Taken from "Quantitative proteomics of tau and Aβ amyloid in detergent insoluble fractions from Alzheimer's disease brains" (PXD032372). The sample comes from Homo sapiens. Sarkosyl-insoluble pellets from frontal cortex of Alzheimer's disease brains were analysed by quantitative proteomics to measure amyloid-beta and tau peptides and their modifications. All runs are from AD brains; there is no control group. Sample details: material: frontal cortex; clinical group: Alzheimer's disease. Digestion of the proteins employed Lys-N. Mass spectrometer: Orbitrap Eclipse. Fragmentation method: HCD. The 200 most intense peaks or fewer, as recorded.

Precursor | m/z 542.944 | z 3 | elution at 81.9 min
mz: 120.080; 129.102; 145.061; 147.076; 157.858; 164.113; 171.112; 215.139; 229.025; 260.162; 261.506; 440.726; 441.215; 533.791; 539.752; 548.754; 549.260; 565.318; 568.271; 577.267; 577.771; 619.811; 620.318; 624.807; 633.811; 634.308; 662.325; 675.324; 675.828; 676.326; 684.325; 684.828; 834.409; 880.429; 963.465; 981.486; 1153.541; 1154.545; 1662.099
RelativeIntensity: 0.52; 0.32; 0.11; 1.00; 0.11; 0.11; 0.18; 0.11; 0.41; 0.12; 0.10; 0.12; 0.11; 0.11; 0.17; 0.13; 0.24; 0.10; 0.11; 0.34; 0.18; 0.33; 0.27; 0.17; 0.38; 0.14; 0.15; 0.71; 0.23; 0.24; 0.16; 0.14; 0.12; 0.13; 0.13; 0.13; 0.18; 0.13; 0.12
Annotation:
immonium F 120.080
y2 147.076
int GL 171.112
int LT 215.139
y3 260.162
b7 2+ 440.726
b9-H2O 2+ 539.752
b9 2+ 548.754
b10-H2O 2+ 568.271
b10 2+ 577.267
b10 2+ 13C 577.771
b11-H2O 2+ 624.807
b11 2+ 633.811
b11 2+ 13C 634.308
b12-H2O 2+ 675.324
b12-H2O 2+ 13C 675.828
b12-H2O 2+ 13C2 676.326
b12 2+ 684.325
b12 2+ 13C 684.828
b7 880.429
b8-H2O 963.465
b8 981.486
b10 1153.541
b10 13C 1154.545
Proposed peptide: KDREGFFTN[+0.9840]GLTLGA
Assignment confidence: 99%
Mods: deamidation on N9 | Chemical formula: C72H111N19O24 | Calculated mass: 1625.8049 Da | Cleavages seen: 7 of 14 | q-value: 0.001 | Organism: Homo sapiens | Order taken from the database: K1-F7, G14-A15